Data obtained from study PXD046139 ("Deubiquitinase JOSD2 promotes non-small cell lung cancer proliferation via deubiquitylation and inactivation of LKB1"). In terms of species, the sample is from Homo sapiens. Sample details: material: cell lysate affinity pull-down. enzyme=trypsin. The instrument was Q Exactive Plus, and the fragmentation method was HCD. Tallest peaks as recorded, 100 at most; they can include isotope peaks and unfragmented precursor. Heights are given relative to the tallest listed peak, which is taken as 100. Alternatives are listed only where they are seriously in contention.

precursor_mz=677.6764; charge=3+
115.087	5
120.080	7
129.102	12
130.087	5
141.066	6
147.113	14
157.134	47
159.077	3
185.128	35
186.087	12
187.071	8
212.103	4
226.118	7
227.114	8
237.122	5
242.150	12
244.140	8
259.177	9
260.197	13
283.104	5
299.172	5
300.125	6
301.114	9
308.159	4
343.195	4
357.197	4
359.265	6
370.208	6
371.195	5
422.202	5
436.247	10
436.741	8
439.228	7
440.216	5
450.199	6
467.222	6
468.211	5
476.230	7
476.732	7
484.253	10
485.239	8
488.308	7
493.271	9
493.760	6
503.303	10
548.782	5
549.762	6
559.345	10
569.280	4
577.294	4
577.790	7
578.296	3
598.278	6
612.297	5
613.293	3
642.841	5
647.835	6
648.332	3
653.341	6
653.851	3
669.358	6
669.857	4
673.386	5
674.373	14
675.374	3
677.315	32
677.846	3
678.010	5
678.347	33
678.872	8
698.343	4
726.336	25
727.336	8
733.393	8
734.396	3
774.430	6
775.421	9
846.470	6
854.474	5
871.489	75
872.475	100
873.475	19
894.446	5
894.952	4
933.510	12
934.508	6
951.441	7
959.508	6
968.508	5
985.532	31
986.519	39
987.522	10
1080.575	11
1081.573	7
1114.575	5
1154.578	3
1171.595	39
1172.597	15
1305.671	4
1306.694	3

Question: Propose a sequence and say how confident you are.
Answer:
* SRPPC[Carbamidomethyl]QPQFSLTEPMKK (near certain, 99%)

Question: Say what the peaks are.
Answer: y1 = 147.113, y4 = 503.303, y6 = 733.393, y7 = 846.470, y8 = 933.510, y9 = 1080.575, y11^2+ = 653.341, y15^2+ = 894.446, b2 = 244.140, b5 = 598.278, b6 = 726.336, b8 = 951.441, b8^2+ = 476.230, b9^2+ = 549.762, y1-18 = 129.102, y1-17 = 130.087, y5-17^2+ = 308.159, b2-17 = 227.114, b8-18^2+ = 467.222, a6 = 698.343, imm. F = 120.080, b8^2+ iso1 = 476.732, b6 iso1 = 727.336, y6 iso1 = 734.396, y15^2+ iso1 = 894.952, y8 iso1 = 934.508, y9 iso1 = 1081.573

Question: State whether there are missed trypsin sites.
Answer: Total missed: 1 (after K16).

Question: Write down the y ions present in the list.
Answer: y1, y4, y6, y7, y8, y9, y11 and y15.